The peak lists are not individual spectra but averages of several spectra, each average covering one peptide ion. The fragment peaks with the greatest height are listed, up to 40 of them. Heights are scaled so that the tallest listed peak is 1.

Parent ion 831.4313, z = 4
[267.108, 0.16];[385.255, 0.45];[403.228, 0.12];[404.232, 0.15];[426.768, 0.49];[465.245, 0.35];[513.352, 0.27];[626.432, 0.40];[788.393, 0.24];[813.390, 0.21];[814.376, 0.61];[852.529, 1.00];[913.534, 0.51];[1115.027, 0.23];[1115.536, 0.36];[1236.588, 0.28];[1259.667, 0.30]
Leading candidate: VVEHPHILDIAQQAMRDC[Carbamidomethyl]DIEPELKPIR (prob. 0.60)
Matched peaks: {"EH internal": 267.108, "y3": 385.255, "y7^2": 426.768, "b4": 465.245, "y4": 513.352, "y5": 626.432, "y7": 852.529, "b19^2": 1115.027, "b19^2 13C": 1115.536}

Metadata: Sample organism: Escherichia coli. Fragmentation was done with HCD.